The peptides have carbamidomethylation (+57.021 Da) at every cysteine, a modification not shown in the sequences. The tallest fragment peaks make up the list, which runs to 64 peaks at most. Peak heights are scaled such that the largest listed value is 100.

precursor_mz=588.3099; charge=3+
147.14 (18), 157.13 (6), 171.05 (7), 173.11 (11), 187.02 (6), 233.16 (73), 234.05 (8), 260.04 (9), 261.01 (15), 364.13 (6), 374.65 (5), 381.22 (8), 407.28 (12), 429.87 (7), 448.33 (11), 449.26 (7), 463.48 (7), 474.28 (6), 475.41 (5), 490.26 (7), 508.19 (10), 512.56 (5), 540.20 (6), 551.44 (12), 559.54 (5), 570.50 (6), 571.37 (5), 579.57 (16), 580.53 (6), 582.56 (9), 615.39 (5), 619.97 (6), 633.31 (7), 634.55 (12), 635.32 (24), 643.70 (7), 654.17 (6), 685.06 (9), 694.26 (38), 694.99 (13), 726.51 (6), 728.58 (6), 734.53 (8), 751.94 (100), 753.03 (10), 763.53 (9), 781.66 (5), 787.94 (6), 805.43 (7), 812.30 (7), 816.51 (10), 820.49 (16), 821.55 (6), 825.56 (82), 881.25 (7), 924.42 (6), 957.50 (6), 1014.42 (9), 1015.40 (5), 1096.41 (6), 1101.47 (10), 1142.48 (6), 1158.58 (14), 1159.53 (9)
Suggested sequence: IFDTQGSGHGALATFLK, probability 99%
Mods: none
Formula: C80H123N21O24
Error: +1.6 ppm
Intensity explained: 65%
Cleavages seen: 13 of 16
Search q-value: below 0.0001
Source protein: Dinitrogenase iron-molybdenum cofactor (HMPREF0389_00574, D6GSL6)
Location: 158-174
Organism: Filifactor alocis
Observed mass: 1761.908 Da
Order taken from the database: T4-Q5, A11-A13
Ions assigned:
147.14 18 y1
157.13 6 unknown
171.05 7 unknown
173.11 11 unknown
187.02 6 unknown
233.16 73 a2
234.05 8 unknown
260.04 9 y2
261.01 15 b2
364.13 6 unknown
374.65 5 unknown
381.22 8 unknown
407.28 12 y3
429.87 7 unknown
448.33 11 unknown
449.26 7 unknown
463.48 7 unknown
474.28 6 unknown
475.41 5 unknown
490.26 7 y4-H2O
508.19 10 y4
512.56 5 unknown
540.20 6 unknown
551.44 12 y11++
559.54 5 unknown
570.50 6 unknown
571.37 5 unknown
579.57 16 y12++ or y5
580.53 6 unknown
582.56 9 precursor-H2O+++
615.39 5 unknown
619.97 6 unknown
633.31 7 unknown
634.55 12 unknown
635.32 24 y13-NH3++ or y13-H2O++
643.70 7 unknown
654.17 6 unknown
685.06 9 unknown
694.26 38 y14++
694.99 13 unknown
726.51 6 unknown
728.58 6 unknown
734.53 8 unknown
751.94 100 y15++
753.03 10 unknown
763.53 9 y7
781.66 5 unknown
787.94 6 unknown
805.43 7 unknown
812.30 7 unknown
816.51 10 y16-H2O++
820.49 16 y8
821.55 6 y8 iso1
825.56 82 y16++
881.25 7 unknown
924.42 6 unknown
957.50 6 y9
1014.42 9 y10
1015.40 5 y10 iso1
1096.41 6 unknown
1101.47 10 y11
1142.48 6 unknown
1158.58 14 y12
1159.53 9 y12 iso1

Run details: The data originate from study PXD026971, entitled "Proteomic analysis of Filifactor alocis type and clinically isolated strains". The sample was sourced from Filifactor alocis. The sample: material: cells; medium: fastidious anaerobe agar; time: 3 days; extract: tryptic digest (PreOmics iST). Proteins were subjected to digestion with trypsin. Which instrument and fragmentation? Orbitrap Fusion and HCD. MS2 resolution: low (0.5 m/z tolerance).